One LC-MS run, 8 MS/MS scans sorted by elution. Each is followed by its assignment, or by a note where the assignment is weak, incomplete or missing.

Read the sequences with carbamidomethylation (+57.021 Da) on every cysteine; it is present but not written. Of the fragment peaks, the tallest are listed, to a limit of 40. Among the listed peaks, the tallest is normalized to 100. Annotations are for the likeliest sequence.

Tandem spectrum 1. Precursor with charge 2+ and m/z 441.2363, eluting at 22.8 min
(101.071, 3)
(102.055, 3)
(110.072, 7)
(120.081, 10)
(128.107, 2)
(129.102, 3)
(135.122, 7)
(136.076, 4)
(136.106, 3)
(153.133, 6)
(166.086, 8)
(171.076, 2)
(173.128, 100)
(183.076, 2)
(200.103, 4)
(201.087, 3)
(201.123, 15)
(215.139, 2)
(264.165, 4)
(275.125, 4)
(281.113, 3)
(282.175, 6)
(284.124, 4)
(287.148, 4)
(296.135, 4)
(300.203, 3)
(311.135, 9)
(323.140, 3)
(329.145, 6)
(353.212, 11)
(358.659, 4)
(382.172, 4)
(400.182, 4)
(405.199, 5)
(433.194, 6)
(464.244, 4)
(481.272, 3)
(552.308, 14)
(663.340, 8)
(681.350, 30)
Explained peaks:
y1 +K[+6.0201]: 153.133
y2 +E: 282.175
y3 +A: 353.212
y4 +Q: 481.272
y5 +A: 552.308
y6 +E: 681.350
b2 +SL: 201.123
y1-H2O: 135.122
y1-NH3: 136.106
y2-H2O: 264.165
y4-NH3: 464.244
y6-H2O: 663.340
a2: 173.128
int EA-H2O: 183.076
int AQ: 200.103
int EA: 201.087
int EAQ-H2O: 311.135
int EAQ: 329.145
int EAQA: 400.182
imm Q: 101.071
imm E: 102.055
Top hit: SLEAQAEK[+6.0201] (prob. 0.99)

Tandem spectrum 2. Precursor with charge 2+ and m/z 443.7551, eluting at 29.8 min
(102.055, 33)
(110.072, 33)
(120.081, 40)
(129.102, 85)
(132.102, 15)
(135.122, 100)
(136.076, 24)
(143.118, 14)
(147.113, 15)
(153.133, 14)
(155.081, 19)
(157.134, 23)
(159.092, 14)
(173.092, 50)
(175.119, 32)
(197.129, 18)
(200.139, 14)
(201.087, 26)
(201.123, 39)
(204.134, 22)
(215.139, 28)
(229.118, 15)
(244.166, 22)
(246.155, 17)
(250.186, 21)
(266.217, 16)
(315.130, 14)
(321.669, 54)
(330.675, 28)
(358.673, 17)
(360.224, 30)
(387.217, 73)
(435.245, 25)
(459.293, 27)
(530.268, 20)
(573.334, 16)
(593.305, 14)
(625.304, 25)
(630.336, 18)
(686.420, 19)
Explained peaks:
y1 +K: 147.113
y2 +G: 204.134
y4 +GV: 360.224
y5 +V: 459.293
y7 +NI: 686.420
b2 +AE: 201.087
b3 +N: 315.130
y1-H2O: 129.102
a2: 173.092
p-NH3++: 435.245
imm E: 102.055
Top hit: AENIVGVGK (prob. 0.99)

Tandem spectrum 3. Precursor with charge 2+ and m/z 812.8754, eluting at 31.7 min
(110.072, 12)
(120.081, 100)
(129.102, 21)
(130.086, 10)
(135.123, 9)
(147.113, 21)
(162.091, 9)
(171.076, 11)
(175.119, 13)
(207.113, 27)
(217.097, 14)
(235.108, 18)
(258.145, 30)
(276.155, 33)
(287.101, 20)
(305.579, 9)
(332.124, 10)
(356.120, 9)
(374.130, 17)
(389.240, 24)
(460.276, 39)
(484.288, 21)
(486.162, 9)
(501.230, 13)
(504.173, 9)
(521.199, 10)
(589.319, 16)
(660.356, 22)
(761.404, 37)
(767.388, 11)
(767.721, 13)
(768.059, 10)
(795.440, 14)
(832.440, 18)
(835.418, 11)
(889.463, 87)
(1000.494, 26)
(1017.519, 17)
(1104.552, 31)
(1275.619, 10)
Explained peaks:
y1 +K: 147.113
y2 +E: 276.155
y3 +I: 389.240
y4 +A: 460.276
y5 +E: 589.319
y6 +A: 660.356
y7 +T: 761.404
y8 +A: 832.440
y9 +G: 889.463
y10 +Q: 1017.519
y11 +S: 1104.552
y13 +GN: 1275.619
b2 +FS: 235.108
b5 +DGN: 521.199
y1-H2O: 129.102
y1-NH3: 130.086
y2-H2O: 258.145
y10-NH3: 1000.494
b2-H2O: 217.097
b3-H2O: 332.124
b5-NH3: 504.173
a2: 207.113
int DGN: 287.101
int SDGN: 374.130
imm F: 120.081
Top hit: FSDGNSQGATAEAIEK (prob. 0.99)

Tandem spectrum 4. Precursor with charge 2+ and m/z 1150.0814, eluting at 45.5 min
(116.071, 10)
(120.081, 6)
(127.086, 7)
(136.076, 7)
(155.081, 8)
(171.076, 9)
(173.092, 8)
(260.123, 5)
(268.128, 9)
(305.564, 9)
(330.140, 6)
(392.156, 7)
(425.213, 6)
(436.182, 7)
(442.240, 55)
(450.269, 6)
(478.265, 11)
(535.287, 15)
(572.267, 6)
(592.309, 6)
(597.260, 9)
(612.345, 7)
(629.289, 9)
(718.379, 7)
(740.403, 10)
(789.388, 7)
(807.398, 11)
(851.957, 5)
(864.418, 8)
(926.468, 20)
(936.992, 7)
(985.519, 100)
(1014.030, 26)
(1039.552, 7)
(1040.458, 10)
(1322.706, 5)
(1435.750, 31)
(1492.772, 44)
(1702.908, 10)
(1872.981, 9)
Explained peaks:
y4: 442.240
y6 +GI: 612.345
y7 +Q: 740.403
y9 +GE: 926.468
y10 +I: 1039.552
y13 +P[+15.9949]GL: 1322.706
y14 +P[+15.9949]: 1435.750
y14++: 718.379
y15 +G: 1492.772
y17 +PI: 1702.908
y17++: 851.957
y19 +P[+15.9949]G: 1872.981
y19++: 936.992
y20++ +P: 985.519
y21++ +G: 1014.030
b4: 330.140
b7 +PP[+15.9949]G: 597.260
b9 +PI: 807.398
b10 +G: 864.418
y4-NH3: 425.213
b9-H2O: 789.388
int GP-CO: 127.086
int GP: 155.081
int P[+15.9949]G: 171.076
int GPP[+15.9949]: 268.128
int PP[+15.9949]GPI: 478.265
int PP[+15.9949]GPIG: 535.287
Top hit: GSQGPP[+15.9949]GPIGP[+15.9949]P[+15.9949]GLIGEQGIP[+15.9949]GPR (prob. 0.35); or other (prob. 0.65)

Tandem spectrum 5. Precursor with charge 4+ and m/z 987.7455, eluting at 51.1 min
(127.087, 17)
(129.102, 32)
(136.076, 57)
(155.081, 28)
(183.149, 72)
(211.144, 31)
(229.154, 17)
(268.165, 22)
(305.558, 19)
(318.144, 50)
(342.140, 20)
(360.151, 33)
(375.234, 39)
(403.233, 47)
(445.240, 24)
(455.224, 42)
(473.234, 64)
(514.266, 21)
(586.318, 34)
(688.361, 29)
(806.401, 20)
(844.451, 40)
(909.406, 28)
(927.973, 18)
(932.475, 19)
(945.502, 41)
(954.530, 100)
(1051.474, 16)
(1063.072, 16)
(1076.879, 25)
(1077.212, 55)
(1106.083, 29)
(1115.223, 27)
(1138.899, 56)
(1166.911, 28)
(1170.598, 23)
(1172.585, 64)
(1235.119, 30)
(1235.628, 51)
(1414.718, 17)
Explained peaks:
y3 +SLR: 375.234
y6 +TPD: 688.361
y8 +GV: 844.451
y9 +T: 945.502
y18++: 954.530
y21++ +SSE: 1106.083
y22++ +E: 1170.598
y23++ +E: 1235.119
y31+++: 1076.879
y32+++ +D: 1115.223
y33+++ +A: 1138.899
y34+++ +T: 1172.585
b3 +YGP: 318.144
y4-NH3: 473.234
b5-H2O: 514.266
int GP-CO: 127.087
int GP: 155.081
int PL-CO: 183.149
int PL: 211.144
int GPL: 268.165
imm Y: 136.076
y31+++ isotope: 1077.212
y23++ isotope: 1235.628
Top hit: YGPLTADGTTAAETKEESSEPPRLGELTVTGVTPDSLR via the M+2 peak (prob. 0.90)

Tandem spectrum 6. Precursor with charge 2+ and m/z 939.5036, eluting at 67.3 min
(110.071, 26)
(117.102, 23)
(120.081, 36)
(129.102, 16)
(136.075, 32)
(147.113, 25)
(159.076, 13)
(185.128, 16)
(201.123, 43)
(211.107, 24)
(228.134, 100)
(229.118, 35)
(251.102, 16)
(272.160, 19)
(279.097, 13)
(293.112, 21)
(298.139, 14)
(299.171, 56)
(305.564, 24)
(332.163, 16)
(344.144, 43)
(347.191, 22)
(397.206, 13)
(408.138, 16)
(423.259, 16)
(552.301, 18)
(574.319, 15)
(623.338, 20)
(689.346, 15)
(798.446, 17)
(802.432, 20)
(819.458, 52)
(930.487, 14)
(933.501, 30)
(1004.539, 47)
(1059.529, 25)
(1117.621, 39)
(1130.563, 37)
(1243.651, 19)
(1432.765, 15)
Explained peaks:
y1 +K: 147.113
y3 +YL: 423.259
y4 +E: 552.301
y5 +A: 623.338
y7 +PV: 819.458
y8 +N: 933.501
y9 +A: 1004.539
y10 +L: 1117.621
y13 +DSL: 1432.765
b2 +VQ: 228.134
b3 +A: 299.171
y1-H2O: 129.102
y7-NH3: 802.432
b2-NH3: 211.107
p-H2O++: 930.487
int LA: 185.128
int SL: 201.123
int EY: 293.112
int PVAE: 397.206
imm F: 120.081
imm Y: 136.075
Top hit: VQAFDSLLANPVAEYLK (prob. 0.99)

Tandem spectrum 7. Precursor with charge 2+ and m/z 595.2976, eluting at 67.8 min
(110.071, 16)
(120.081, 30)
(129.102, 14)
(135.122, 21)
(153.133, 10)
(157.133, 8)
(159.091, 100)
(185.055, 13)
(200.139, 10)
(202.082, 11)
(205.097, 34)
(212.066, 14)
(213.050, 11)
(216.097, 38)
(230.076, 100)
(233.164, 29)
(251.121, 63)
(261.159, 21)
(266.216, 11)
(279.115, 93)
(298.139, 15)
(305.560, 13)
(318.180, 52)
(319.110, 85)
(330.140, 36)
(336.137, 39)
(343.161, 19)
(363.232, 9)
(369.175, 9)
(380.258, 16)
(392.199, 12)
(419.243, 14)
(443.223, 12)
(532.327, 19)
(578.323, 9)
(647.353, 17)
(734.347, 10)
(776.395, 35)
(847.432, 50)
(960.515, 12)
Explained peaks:
y3 +MRL: 419.243
y4 +I: 532.327
y5 +D: 647.353
y6 +E: 776.395
y7 +A: 847.432
y8 +L: 960.515
b2 +DN: 230.076
b3 +L: 343.161
b2-H2O: 212.066
b2-NH3: 213.050
a2: 202.082
Top hit: DNLAEDIMRL (prob. 0.99)

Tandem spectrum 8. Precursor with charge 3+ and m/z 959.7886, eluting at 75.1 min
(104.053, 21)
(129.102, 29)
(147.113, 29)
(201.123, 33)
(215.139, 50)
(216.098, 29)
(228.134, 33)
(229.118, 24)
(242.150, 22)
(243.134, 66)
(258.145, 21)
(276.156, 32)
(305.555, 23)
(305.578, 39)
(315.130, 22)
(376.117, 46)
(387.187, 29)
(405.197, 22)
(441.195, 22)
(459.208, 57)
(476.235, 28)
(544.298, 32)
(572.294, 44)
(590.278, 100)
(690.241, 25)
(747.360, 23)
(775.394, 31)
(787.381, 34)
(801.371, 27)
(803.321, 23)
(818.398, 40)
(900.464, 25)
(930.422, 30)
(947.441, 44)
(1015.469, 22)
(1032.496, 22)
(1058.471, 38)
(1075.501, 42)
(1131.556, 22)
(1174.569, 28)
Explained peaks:
y1 +K: 147.113
y2 +E: 276.156
y3 +E: 405.197
y4 +A: 476.235
y6 +RN[+0.9840]: 747.360
y7 +A: 818.398
y8 +E: 947.441
y9 +Q: 1075.501
y10 +V: 1174.569
b2 +LE: 243.134
b4 +TD: 459.208
b5 +I: 572.294
b7 +SQ: 787.381
b8 +I: 900.464
y1-H2O: 129.102
y2-H2O: 258.145
y3-H2O: 387.187
y7-NH3: 801.371
y8-NH3: 930.422
y9-NH3: 1058.471
b4-H2O: 441.195
a2: 215.139
a5: 544.298
int IS: 201.123
int SQ: 216.098
int VQ: 228.134
int DI: 229.118
int QI: 242.150
int QGE: 315.130
int MED: 376.117
imm M: 104.053
Top hit: LETDISQIQGEMEDIVQEARN[+0.9840]AEEK via the M+1 peak (prob. 0.90)

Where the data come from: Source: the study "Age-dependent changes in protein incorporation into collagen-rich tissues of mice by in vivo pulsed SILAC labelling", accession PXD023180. The analysed material came from Mus musculus. The proteins were cleaved with trypsin. The experiment used HCD for fragmentation.